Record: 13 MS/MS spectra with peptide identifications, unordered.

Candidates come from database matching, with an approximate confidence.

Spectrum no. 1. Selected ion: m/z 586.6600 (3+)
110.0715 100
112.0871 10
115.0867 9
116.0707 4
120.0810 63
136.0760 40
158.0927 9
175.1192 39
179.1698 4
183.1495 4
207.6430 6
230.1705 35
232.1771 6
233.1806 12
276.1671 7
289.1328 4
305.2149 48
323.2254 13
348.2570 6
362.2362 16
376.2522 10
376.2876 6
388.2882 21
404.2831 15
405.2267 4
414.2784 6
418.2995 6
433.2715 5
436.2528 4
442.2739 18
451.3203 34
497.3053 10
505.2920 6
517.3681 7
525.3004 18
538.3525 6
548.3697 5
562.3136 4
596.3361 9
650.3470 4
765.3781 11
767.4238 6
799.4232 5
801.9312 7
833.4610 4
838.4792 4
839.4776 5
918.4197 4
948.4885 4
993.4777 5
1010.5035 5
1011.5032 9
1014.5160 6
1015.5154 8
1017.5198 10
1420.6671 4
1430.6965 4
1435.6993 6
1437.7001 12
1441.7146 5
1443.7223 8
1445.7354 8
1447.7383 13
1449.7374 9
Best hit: [TMTpro]-VMDDLDRASK[TMTpro]
Assignment confidence: 0.90
Other candidates: none
Matched intensity: 18%
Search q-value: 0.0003
Neutral mass: 1756.958 Da
Marked peaks:
mz,ion
112.0871,immonium R-NH3
305.2149,tag ion
376.2876,a_1
404.2831,b_1
451.3203,y_1
497.3053,y_6^2
538.3525,y_2
650.3470,b_3
765.3781,b_4

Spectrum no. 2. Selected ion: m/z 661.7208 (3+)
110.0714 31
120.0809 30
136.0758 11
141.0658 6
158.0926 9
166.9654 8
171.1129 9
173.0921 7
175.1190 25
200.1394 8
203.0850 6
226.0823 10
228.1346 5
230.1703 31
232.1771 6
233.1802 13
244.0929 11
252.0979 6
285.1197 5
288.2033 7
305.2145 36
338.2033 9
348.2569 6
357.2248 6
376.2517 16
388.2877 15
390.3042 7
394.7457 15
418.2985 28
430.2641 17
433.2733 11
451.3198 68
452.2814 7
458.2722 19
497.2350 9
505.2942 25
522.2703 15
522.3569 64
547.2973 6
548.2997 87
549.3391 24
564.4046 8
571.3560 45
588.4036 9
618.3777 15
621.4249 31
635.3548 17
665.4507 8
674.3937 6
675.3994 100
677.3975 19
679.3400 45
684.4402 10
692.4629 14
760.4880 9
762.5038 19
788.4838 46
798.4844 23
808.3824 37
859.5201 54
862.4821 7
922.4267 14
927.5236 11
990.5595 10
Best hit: [TMTpro]-IMQQETSVPTLK[TMTpro]
Assignment confidence: 0.90
Other candidates: none
Matched intensity: 17%
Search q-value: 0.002
Neutral mass: 1982.141 Da
Marked peaks:
mz,ion
305.2145,tag ion
390.3042,a_1
418.2985,b_1
451.3198,y_1
549.3391,b_2
564.4046,y_2
665.4507,y_3
677.3975,b_3
762.5038,y_4

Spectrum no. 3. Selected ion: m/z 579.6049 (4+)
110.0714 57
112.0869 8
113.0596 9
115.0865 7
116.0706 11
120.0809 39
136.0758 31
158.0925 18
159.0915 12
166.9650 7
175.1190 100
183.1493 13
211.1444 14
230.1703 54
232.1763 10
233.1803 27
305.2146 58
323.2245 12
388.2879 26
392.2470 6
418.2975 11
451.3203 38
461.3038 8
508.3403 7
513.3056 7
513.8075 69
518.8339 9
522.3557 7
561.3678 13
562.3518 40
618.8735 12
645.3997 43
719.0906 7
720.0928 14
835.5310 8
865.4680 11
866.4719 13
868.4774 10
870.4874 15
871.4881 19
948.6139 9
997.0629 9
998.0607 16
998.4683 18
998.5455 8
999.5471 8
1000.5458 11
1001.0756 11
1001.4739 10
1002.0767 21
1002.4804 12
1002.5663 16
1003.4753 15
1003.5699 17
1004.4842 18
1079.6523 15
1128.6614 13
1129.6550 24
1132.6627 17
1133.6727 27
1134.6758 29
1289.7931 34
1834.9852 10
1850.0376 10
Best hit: [TMTpro]-SK[TMTpro]SDPIMLLK[TMTpro]DR
Assignment confidence: 0.99
Other candidates: none
Matched intensity: 30%
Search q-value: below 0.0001
Neutral mass: 2314.390 Da
Marked peaks:
mz,ion
112.0869,immonium R-NH3
158.0925,y_1-NH3
175.1190,y_1
305.2146,tag ion
392.2470,b_1
513.8075,b_4^2
618.8735,b_6^2
645.3997,y_8^2
835.5310,y_4
948.6139,y_5
1079.6523,y_6
1289.7931,y_8

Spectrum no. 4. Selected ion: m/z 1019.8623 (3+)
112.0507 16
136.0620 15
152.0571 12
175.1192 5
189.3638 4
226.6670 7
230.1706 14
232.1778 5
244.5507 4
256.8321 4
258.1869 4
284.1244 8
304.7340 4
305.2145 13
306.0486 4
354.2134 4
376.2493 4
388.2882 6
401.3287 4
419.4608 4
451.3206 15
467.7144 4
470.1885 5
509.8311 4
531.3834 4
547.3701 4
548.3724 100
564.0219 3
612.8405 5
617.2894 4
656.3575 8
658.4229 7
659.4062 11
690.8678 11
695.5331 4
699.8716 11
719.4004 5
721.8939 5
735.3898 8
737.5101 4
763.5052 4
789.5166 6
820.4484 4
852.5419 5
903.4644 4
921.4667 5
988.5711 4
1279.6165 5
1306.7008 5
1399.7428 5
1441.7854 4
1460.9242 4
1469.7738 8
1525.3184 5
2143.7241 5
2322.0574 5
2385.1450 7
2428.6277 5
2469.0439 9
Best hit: [TMTpro]-K[TMTpro]DENESSAPADGEGGSELQPK[TMTpro]
Assignment confidence: 0.90
Other candidates: none
Matched intensity: 51%
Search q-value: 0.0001
Neutral mass: 3056.565 Da
Marked peaks:
mz,ion
284.1244,internal PAD
305.2145,tag ion
451.3206,y_1
470.1885,internal PADGE
548.3724,y_2
612.8405,b_5^2
656.3575,b_6^2
658.4229,y_3-H2O
659.4062,y_3-NH3
690.8678,b_7-H2O^2
699.8716,b_7^2
735.3898,b_8^2
737.5101,b_1
789.5166,y_4
852.5419,b_2
988.5711,y_6-NH3
1441.7854,a_8
1469.7738,b_8

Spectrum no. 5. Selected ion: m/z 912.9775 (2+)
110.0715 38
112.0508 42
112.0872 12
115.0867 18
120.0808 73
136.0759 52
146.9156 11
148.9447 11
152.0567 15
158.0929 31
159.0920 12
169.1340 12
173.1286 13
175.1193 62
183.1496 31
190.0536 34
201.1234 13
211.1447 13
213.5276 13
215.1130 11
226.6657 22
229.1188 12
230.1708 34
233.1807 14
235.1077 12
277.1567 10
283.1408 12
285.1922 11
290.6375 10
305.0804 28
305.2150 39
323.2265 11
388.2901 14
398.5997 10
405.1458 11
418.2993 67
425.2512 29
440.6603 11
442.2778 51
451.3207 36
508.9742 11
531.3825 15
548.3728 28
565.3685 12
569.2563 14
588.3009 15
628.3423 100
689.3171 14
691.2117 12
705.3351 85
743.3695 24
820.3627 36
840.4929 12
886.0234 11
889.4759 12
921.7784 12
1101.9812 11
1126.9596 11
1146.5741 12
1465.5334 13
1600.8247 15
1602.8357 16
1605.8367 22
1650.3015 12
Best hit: [TMTpro]-LIM[Oxidation]LVDDFYYGR
Assignment confidence: 0.90
Other candidates: none
Matched intensity: 32%
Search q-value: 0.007
Neutral mass: 1823.940 Da
Marked peaks:
mz,ion
112.0872,immonium R-NH3
120.0808,immonium F
136.0759,immonium Y
158.0929,y_1-NH3
175.1193,y_1
215.1130,y_2-NH3
305.2150,tag ion
418.2993,b_1
531.3825,b_2
705.3351,y_5
820.3627,y_6

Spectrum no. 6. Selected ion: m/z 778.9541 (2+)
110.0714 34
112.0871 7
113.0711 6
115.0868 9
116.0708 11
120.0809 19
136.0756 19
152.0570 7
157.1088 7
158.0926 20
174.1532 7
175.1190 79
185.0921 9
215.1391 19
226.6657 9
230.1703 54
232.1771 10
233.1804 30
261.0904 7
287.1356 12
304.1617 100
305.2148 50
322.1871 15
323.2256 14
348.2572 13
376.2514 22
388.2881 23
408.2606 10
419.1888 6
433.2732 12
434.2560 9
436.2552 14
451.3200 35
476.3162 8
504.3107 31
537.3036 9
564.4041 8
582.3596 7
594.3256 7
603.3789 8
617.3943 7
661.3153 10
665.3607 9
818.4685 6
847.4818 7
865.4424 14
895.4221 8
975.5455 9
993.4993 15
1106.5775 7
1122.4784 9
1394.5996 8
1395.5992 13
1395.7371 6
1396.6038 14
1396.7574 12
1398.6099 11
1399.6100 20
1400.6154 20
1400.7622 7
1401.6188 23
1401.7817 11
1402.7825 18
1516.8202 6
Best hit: [TMTpro]-AQLTEQMK[TMTpro]
Assignment confidence: 0.90
Other candidates: none
Matched intensity: 19%
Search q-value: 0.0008
Neutral mass: 1555.894 Da
Marked peaks:
mz,ion
305.2148,tag ion
348.2572,a_1
376.2514,b_1
451.3200,y_1
476.3162,a_2
504.3107,b_2
582.3596,y_2
617.3943,b_3
847.4818,b_5
975.5455,b_6
1106.5775,b_7

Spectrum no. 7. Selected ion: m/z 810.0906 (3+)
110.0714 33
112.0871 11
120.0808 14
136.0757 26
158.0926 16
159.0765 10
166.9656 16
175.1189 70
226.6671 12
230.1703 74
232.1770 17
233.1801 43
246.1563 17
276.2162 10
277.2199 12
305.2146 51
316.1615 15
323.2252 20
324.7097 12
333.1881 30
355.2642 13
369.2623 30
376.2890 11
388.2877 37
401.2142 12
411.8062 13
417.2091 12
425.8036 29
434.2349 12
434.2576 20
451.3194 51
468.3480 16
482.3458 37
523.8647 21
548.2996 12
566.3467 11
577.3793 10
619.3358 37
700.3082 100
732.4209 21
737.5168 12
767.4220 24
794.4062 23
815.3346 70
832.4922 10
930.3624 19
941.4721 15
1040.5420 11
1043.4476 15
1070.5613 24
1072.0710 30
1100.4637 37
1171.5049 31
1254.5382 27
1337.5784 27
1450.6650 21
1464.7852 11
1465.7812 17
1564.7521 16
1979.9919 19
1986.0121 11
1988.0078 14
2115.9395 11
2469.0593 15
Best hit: [TMTpro]-K[TMTpro]LLM[Oxidation]M[Oxidation]AGIDDCYTSAR
Assignment confidence: 0.99
Other candidates: none
Matched intensity: 44%
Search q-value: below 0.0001
Neutral mass: 2427.250 Da
Marked peaks:
mz,ion
112.0871,immonium R-NH3
136.0757,immonium Y
158.0926,y_1-NH3
175.1189,y_1
246.1563,y_2
305.2146,tag ion
316.1615,y_3-NH3
333.1881,y_3
369.2623,b_1^2
417.2091,y_4-NH3
425.8036,b_2^2
434.2349,y_4
482.3458,b_3^2
700.3082,y_6
737.5168,b_1
815.3346,y_7
930.3624,y_8
1043.4476,y_9
1100.4637,y_10
1171.5049,y_11
1254.5382,y_12-CH4SO

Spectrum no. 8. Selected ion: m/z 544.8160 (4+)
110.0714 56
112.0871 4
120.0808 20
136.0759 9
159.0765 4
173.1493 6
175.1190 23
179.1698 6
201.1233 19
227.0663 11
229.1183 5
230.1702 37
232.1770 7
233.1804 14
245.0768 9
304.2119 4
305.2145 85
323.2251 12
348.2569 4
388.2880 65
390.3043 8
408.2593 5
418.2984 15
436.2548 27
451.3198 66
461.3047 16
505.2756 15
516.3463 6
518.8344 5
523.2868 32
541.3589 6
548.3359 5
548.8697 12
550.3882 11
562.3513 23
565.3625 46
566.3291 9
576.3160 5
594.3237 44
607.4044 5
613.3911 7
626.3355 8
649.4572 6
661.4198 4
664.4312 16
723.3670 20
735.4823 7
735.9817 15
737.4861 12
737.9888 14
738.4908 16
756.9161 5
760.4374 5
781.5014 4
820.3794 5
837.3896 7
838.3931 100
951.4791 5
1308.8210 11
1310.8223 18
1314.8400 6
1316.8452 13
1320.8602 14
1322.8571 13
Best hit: [TMTpro]-MSAEDIEK[TMTpro]VNK[TMTpro]
Assignment confidence: 0.99
Other candidates: none
Matched intensity: 55%
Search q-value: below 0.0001
Neutral mass: 2175.235 Da
Marked peaks:
mz,ion
159.0765,internal SA
201.1233,internal DI-CO
227.0663,internal ED-H2O
229.1183,internal DI
245.0768,internal ED
305.2145,tag ion
408.2593,a_1
436.2548,b_1
451.3198,y_1
505.2756,b_2-H2O
523.2868,b_2
548.3359,y_2-NH3
548.8697,y_4^2
562.3513,internal EK[TMTpro]
565.3625,y_2
566.3291,a_3
576.3160,b_3-H2O
594.3237,b_3
613.3911,y_5^2
661.4198,y_6-NH3^2
664.4312,y_3
723.3670,b_4
756.9161,b_8^2
820.3794,b_5-H2O
838.3931,b_5
951.4791,b_6
1320.8602,y_6-H2O

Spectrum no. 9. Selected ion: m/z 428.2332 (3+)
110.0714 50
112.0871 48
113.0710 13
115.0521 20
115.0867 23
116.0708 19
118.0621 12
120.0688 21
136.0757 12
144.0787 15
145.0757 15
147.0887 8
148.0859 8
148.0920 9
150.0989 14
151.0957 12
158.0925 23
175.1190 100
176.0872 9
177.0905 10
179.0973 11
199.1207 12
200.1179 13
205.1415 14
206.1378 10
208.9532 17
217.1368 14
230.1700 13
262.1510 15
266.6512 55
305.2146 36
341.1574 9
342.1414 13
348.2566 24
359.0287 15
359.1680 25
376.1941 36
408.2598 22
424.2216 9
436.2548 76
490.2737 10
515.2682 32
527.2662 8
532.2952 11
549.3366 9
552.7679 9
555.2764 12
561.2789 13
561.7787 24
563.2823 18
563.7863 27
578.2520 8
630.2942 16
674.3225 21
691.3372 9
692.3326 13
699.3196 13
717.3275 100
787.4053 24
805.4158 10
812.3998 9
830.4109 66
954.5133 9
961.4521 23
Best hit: [TMTpro]-MISDRNSR
Assignment confidence: 0.99
Other candidates: none
Matched intensity: 49%
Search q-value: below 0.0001
Neutral mass: 1281.678 Da
Marked peaks:
mz,ion
112.0871,immonium R-NH3
158.0925,y_1-NH3
175.1190,y_1
262.1510,y_2
266.6512,y_4^2
305.2146,tag ion
359.1680,y_3-NH3
376.1941,y_3
408.2598,a_1
424.2216,y_7^2
436.2548,b_1
515.2682,y_4-NH3
532.2952,y_4
549.3366,b_2
630.2942,y_5-NH3
717.3275,y_6-NH3
830.4109,y_7-NH3

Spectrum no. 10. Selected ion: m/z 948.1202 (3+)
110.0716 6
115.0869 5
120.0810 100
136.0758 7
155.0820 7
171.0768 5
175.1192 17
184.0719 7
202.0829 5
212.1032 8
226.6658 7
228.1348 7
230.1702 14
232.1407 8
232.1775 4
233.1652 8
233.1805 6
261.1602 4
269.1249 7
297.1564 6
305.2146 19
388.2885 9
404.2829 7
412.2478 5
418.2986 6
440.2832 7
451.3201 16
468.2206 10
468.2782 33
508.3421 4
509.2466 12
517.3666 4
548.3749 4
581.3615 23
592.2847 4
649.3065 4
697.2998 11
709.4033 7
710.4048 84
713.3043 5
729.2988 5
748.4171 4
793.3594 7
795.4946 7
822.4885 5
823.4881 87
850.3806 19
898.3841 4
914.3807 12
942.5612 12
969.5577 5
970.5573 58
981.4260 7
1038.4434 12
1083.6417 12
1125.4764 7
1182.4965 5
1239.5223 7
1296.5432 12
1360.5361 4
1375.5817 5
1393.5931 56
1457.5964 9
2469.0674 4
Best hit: [TMTpro]-YIELFLNSTPGGGSGMGGSGM[Oxidation]GGYGR
Assignment confidence: 0.85
Other candidates: [TMTpro]-YIELFLNSTPGGGSGM[Oxidation]GGSGMGGYGR (prob. 0.10)
Matched intensity: 83%
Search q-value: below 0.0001
Neutral mass: 2841.339 Da
Marked peaks under the best match:
mz,ion
120.0810,immonium F
136.0758,immonium Y
155.0820,internal PG
175.1192,y_1
184.0719,internal NS-H2O
202.0829,internal NS
212.1032,internal PGG
228.1348,internal LN
232.1407,y_2
233.1652,internal LF-CO
261.1602,internal LF
269.1249,internal PGGG
305.2146,tag ion
440.2832,a_1
468.2782,b_1
509.2466,y_5
581.3615,b_2
592.2847,y_6-CH4SO
649.3065,y_7-CH4SO
697.2998,y_17-CH4SO^2
710.4048,b_3
713.3043,y_7
729.2988,y_17^2
793.3594,y_9-CH4SO
795.4946,a_4
823.4881,b_4
850.3806,y_10-CH4SO
914.3807,y_10
942.5612,a_5
970.5573,b_5
981.4260,y_11-CH4SO
1038.4434,y_12-CH4SO
1083.6417,b_6
1125.4764,y_13-CH4SO
1182.4965,y_14-CH4SO
1239.5223,y_15-CH4SO
1296.5432,y_16-CH4SO
1360.5361,y_16
1393.5931,y_17-CH4SO
1457.5964,y_17

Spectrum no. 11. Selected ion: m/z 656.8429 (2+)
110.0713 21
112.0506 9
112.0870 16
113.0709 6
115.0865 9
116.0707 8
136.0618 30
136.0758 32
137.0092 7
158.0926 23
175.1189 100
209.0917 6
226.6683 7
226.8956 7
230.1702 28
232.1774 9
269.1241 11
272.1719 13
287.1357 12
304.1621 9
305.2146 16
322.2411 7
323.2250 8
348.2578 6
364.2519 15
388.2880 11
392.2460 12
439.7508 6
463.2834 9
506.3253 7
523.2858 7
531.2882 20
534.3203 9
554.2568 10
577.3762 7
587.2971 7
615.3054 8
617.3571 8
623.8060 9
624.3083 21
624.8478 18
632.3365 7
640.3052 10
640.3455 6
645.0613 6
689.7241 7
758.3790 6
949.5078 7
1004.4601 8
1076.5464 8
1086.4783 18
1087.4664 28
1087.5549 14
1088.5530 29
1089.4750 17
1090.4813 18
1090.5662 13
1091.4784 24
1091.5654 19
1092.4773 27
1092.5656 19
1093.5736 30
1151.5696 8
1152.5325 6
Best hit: [TMTpro]-SAAM[Oxidation]TLNER
Assignment confidence: 0.99
Other candidates: none
Matched intensity: 31%
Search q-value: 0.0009
Neutral mass: 1311.671 Da
Marked peaks:
mz,ion
112.0870,immonium R-NH3
158.0926,y_1-NH3
175.1189,y_1
287.1357,y_2-NH3
304.1621,y_2
305.2146,tag ion
364.2519,a_1
392.2460,b_1
463.2834,b_2
506.3253,a_3
531.2882,y_4
534.3203,b_3
615.3054,y_5-NH3
617.3571,b_4-CH4SO
624.8478,parent-CH4SO^2
632.3365,y_5

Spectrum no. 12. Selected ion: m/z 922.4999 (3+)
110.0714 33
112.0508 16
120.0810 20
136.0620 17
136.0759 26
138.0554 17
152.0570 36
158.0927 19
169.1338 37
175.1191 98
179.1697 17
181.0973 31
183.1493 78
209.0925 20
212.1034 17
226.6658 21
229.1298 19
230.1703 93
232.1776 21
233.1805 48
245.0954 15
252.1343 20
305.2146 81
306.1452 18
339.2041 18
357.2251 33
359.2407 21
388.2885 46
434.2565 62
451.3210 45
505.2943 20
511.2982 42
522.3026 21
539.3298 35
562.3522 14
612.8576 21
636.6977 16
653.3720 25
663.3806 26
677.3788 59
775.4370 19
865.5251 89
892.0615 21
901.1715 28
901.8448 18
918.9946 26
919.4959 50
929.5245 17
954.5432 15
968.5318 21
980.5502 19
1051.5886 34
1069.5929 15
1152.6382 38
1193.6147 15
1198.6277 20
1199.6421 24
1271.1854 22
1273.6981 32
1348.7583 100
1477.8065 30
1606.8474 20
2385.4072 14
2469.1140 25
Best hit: [TMTpro]-EAGTK[TMTpro]EEPVTADVINPM[Oxidation]ALR
Assignment confidence: 0.90
Other candidates: none
Matched intensity: 47%
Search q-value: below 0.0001
Neutral mass: 2764.478 Da
Marked peaks:
mz,ion
158.0927,y_1-NH3
175.1191,y_1
305.2146,tag ion
359.2407,y_3
434.2565,b_1
505.2943,b_2
539.3298,b_5-H2O^2
612.8576,b_6^2
653.3720,y_6-CH4SO
677.3788,b_7^2
775.4370,b_9^2
865.5251,y_8-CH4SO
901.1715,parent-CH4SO^3
918.9946,b_12^2
919.4959,b_12^2 13C
929.5245,y_8
968.5318,b_13^2
980.5502,y_9-CH4SO
1051.5886,y_10-CH4SO
1152.6382,y_11-CH4SO
1198.6277,y_11-H2O
1348.7583,y_13-CH4SO
1477.8065,y_14-CH4SO
1606.8474,y_15-CH4SO

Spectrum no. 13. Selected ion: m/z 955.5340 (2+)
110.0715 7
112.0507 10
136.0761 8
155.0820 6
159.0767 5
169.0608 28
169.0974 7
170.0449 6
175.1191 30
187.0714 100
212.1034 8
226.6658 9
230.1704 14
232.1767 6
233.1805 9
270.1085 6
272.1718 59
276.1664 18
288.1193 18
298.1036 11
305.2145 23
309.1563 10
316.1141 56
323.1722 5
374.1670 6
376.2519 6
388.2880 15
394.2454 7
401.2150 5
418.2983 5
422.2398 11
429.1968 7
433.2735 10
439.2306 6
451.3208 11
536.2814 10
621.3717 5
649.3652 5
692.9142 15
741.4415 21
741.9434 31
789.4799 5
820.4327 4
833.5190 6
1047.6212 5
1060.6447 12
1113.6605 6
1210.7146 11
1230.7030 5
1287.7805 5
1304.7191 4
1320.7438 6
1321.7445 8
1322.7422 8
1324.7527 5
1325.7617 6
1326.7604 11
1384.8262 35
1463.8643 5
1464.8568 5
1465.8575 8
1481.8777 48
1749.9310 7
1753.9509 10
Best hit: [Acetyl]-SGELPPNINIK[TMTpro]EPR
Assignment confidence: 0.99
Other candidates: none
Matched intensity: 69%
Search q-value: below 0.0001
Neutral mass: 1909.053 Da
Marked peaks:
mz,ion
159.0767,a_2
169.0608,b_2-H2O
175.1191,y_1
187.0714,b_2
212.1034,internal PN
272.1718,y_2
288.1193,a_3
298.1036,b_3-H2O
305.2145,tag ion
309.1563,internal PPN
316.1141,b_3
401.2150,y_3
422.2398,internal LPPN
429.1968,b_4
439.2306,internal PNIN
536.2814,internal PPNIN
649.3652,internal PPNINI
692.9142,y_9^2
741.4415,y_10^2
741.9434,y_10^2 13C
789.4799,internal NIK[TMTpro]E
833.5190,y_4
1060.6447,y_6
1287.7805,y_8
1384.8262,y_9
1463.8643,y_10-H2O
1464.8568,y_10-NH3
1465.8575,y_10-NH3 13C
1481.8777,y_10

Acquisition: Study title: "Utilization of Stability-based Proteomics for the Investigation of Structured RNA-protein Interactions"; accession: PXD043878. The specimen is from Homo sapiens. The sample: strain: LNCaP; material: nuclear lysate. The digesting enzyme was trypsin. Which instrument and fragmentation? Orbitrap Exploris 480 and HCD.